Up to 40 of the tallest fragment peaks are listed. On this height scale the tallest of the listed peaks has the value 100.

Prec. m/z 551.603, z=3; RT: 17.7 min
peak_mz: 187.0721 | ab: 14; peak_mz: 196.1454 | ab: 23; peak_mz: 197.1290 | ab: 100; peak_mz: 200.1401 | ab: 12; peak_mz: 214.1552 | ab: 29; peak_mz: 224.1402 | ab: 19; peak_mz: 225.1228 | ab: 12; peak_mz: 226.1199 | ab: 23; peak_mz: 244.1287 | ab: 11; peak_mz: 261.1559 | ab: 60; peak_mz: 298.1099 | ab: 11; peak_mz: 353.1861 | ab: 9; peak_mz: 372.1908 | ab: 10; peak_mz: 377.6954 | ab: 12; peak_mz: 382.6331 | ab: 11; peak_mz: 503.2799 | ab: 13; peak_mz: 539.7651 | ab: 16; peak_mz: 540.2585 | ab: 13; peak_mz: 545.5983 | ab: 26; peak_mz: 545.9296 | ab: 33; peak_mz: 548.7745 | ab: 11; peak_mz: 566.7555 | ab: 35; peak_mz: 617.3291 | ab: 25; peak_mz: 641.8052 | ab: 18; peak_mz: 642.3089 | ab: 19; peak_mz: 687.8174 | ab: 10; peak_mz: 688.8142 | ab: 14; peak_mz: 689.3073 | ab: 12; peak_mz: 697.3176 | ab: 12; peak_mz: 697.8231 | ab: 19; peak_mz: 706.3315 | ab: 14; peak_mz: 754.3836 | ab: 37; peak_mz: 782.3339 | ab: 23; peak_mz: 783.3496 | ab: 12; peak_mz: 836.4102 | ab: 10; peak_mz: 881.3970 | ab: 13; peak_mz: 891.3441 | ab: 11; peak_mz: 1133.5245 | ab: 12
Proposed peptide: QLEGEENVHNIENK
Posterior probability: 0.99
PTMs: none | Elemental formula: C68H109N21O27 | Calculated monoisotopic mass: 1651.7802 Da | Intensity explained: 67% | Bonds covered: 7 of 13 | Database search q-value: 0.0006 | Neutral mass: 1651.787 Da | Order not shown by the fragments: Q1-L2, G4-E5, E6-V8, I11-E12, N13-K14
Explained peaks:
* 187.07 = internal EG
* 214.16 = a2+
* 224.14 = b2-H2O+
* 225.12 = b2-NH3+
* 244.13 = y2-NH3+
* 261.16 = y2+
* 353.19 = b3-H2O+
* 372.19 = y3-H2O+
* 377.70 = y6++
* 503.28 = y4+
* 539.77 = y9-H2O++
* 540.26 = y9-NH3++
* 545.60 = precursor-H2O+++
* 545.93 = precursor-NH3+++
* 548.77 = y9++
* 566.76 = b10-H2O++
* 617.33 = y5+
* 641.81 = y11++
* 642.31 = y11++ M+1
* 687.82 = b12-H2O++
* 697.32 = y12-H2O++
* 697.82 = y12-NH3++
* 706.33 = y12++
* 754.38 = y6+
* 782.33 = b7-H2O+
* 881.40 = b8-H2O+

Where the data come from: The sample: organism: Plasmodium falciparum; strain: NF54; extract: streptavidin pull-down of biotinylated proteins; method: nanoLC-MS/MS Orbitrap Exploris 480 DDA positive mode. Cleaved with trypsin. Fragmentation mode: HCD.